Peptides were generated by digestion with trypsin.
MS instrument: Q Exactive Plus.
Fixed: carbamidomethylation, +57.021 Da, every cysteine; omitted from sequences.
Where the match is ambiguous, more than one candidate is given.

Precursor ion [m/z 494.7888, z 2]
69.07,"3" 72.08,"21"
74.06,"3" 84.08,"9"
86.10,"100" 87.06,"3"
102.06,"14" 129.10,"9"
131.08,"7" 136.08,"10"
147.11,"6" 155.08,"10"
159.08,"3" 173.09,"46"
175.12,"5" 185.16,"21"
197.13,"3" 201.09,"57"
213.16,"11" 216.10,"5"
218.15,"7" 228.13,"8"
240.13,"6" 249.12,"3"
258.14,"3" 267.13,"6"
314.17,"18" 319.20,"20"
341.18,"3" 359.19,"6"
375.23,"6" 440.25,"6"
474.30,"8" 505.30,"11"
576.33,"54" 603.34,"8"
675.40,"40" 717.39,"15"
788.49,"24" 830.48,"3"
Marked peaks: y1 at 147.11; y2 at 218.15; y3 at 319.20; y5 at 505.30; y6 at 576.33; y7 at 675.40; y8 at 788.49; b2 at 201.09; b3 at 314.17; y1-H2O at 129.10; a2 at 173.09; int. AS-CO at 131.08; int. AS at 159.08; int. IV-CO at 185.16; int. IV at 213.16; int. VAS-H2O at 240.13; int. VAS at 258.14; int. ASVT at 359.19; V immonium at 72.08; T immonium at 74.06; K-NH3 immonium at 84.08; L/I immonium at 86.10; E immonium at 102.06
Candidate: AEIVASVTAK - 0.99
Modifications: none | Theoretical neutral mass: 987.5601 Da | Error: +3.0 ppm | Share of listed intensity explained: 83%